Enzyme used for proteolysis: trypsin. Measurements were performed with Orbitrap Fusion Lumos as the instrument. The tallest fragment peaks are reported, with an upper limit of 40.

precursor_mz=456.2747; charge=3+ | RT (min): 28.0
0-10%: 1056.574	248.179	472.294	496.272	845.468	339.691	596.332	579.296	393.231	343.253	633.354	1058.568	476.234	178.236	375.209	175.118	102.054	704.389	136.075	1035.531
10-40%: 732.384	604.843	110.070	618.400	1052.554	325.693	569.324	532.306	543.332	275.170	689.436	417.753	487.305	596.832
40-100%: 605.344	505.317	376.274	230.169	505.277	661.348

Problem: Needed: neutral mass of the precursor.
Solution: 1365.802 Da, found by subtracting 1.00728 from the m/z and multiplying the difference by 3.

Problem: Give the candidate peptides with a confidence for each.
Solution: [TMT6plex]-YREALEK[TMT6plex]
Chance of being right: 99%

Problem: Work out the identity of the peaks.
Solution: 102.054: immonium E; 136.075: immonium Y; 230.169: cleaved tag; 275.170: b2^2; 339.691: b3^2; 375.209: b4^2; 376.274: y1; 393.231: b1; 487.305: y2-H2O; 496.272: b6^2; 505.317: y2; 532.306: b2-NH3; 618.400: y3; 661.348: b3-NH3; 689.436: y4; 732.384: b4-NH3; 845.468: b5-NH3

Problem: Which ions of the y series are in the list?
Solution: y1, y2, y3 and y4.